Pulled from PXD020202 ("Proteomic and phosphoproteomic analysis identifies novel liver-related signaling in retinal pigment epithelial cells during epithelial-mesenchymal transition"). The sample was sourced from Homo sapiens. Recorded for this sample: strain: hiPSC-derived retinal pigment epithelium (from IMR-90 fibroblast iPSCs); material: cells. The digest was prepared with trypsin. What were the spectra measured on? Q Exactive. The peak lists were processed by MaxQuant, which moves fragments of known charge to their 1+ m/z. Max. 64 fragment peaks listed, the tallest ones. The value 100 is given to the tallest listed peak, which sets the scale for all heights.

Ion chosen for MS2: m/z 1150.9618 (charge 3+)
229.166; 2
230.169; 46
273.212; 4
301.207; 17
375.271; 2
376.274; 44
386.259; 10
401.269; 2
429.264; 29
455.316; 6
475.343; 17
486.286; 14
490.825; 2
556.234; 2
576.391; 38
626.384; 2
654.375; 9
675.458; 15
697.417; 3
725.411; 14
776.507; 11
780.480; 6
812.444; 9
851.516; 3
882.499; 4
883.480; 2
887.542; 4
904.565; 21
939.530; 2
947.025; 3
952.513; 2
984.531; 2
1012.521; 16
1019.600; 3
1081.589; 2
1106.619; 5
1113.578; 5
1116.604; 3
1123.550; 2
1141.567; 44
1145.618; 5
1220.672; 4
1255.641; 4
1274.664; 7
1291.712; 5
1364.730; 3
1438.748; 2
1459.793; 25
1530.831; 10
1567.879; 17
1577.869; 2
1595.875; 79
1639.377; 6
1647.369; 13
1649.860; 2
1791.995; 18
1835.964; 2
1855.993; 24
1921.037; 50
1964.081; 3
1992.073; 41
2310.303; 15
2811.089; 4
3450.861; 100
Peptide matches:
#1 [TMT6plex]-AQGPAASAEEPK[TMT6plex]PVEAPAANSDQTVTVK[TMT6plex] (0.99)
Elemental formula: C141[13C]12H251N36[15N]3O50
Monoisotopic mass: 3449.8611 Da
Precursor mass error: +0.7 ppm
Share of listed intensity explained: 92%
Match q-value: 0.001
Source protein: Brain acid soluble protein 1 (BASP1, P80723)
Protein positions: 199-226
Taxon: Homo sapiens
Precursor neutral mass: 3449.864 Da
Ions assigned:
mz,ion
376.27,y1 +K[TMT6plex]
475.34,y2 +V
576.39,y3 +T
675.46,y4 +V
776.51,y5 +T
904.57,y6 +Q
1019.60,y7 +D
1106.62,y8 +S
1220.67,y9 +N
1291.71,y10 +A
1459.79,y12 +PA
1530.83,y13 +A
1855.99,y16 +PVE
2310.30,y18 +PK[TMT6plex]
301.21,b1 +[TMT6plex]-A
429.26,b2 +Q
486.29,b3 +G
654.38,b5 +PA
725.41,b6 +A
812.44,b7 +S
883.48,b8 +A
1012.52,b9 +E
1141.57,b10 +E
1595.88,b12 +PK[TMT6plex]
1792.00,b14 +PV
1921.04,b15 +E
1992.07,b16 +A
887.54,y6-NH3
1274.66,y10-NH3
1123.55,b10-H2O
1577.87,b12-H2O
952.51,b15-NH3++
273.21,a1
401.27,a2
626.38,a5
697.42,a6
984.53,a9
1113.58,a10
1567.88,a12
1964.08,a16
3450.86,parent
455.32,PK[TMT6plex] internal
556.23,PAANSD internal
780.48,PK[TMT6plex]PVE internal
851.52,PK[TMT6plex]PVEA internal
230.17,tag ion